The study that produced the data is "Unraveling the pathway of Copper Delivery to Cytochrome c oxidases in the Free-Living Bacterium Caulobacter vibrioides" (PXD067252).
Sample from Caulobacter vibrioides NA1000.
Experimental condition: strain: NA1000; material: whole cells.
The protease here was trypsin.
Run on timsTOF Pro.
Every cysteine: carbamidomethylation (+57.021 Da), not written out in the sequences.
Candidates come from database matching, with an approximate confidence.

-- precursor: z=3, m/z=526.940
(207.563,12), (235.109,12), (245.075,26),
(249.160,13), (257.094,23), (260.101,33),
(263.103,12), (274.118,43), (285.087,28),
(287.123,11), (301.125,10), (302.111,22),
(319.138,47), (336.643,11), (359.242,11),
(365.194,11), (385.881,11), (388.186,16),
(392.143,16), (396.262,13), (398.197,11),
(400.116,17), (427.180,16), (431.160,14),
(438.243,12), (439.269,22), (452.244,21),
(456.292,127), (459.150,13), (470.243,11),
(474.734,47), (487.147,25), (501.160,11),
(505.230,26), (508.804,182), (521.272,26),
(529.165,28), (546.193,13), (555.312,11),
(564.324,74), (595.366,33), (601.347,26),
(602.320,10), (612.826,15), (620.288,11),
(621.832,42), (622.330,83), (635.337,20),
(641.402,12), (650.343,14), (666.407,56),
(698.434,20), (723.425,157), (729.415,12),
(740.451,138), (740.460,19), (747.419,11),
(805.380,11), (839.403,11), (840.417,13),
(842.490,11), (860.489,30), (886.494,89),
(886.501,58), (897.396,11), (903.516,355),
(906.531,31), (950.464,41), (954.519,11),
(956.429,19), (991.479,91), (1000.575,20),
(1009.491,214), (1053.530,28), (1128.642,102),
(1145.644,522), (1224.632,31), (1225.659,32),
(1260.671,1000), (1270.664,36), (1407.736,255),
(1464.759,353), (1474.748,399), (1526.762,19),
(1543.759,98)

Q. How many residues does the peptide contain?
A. The peptide is 14 residues long.

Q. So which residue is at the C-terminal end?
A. R, arginine.

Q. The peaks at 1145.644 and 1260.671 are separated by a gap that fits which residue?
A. Subtraction gives 115.027, which matches the residue mass of aspartate (D) (115.027).

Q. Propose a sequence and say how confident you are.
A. NGFDELYGARPLAR
Probability correct: 0.99

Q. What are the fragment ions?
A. y3 359.242, y4 456.292, y7 740.451, y8 903.516, y9++ 508.804, y10 1145.644, y11 1260.671, y12 1407.736, y13 1464.759, b3 319.138, y4-NH3 439.269, y5-NH3 595.366, y6-NH3 666.407, y7-NH3 723.425, y8-NH3 886.494, y10-H2O++ 564.324, y11-H2O++ 621.832, y11-NH3++ 622.330, b3-NH3 302.111, internal-FD-CO 235.109, internal-DE 245.075, internal-FD 263.103, internal-FDE 392.143, internal-FDEL 505.230

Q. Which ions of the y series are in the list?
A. y3, y4, y7, y8, y9, y10, y11, y12 and y13.